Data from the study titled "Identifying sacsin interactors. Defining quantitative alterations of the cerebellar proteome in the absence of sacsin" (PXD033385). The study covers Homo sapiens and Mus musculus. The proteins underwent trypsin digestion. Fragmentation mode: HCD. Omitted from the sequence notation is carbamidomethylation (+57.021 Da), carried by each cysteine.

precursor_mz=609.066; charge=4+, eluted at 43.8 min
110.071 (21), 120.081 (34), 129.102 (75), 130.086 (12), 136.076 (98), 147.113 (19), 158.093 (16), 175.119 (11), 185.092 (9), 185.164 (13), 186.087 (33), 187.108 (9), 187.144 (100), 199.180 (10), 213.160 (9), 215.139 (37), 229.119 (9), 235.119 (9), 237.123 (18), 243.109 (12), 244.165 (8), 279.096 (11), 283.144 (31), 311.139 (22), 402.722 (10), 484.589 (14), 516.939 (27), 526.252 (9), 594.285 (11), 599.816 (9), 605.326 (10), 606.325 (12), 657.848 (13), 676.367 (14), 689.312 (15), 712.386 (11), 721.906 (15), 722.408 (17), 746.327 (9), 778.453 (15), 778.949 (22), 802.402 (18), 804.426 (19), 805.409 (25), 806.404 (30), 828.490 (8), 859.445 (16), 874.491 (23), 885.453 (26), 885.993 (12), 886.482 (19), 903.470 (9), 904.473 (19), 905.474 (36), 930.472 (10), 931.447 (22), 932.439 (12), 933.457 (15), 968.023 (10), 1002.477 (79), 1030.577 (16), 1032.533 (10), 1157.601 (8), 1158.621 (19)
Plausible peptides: {"KYHIDLDPHFNDILGQHSRK": 0.90}
Mods: none
Molecular formula: C109H165N33O31
Neutral mass: 2432.235 Da
Stretches of unproven order: K1-D7, F10-L14, G15-R19
Marked peaks: 110.07 (imm. H), 120.08 (imm. F), 129.10 (y1-H2O), 130.09 (y1-NH3), 136.08 (imm. Y), 147.11 (y1), 484.59 (y12(3+)), 516.94 (y13(3+)), 657.85 (y11(2+)), 712.39 (y6), 885.45 (b7)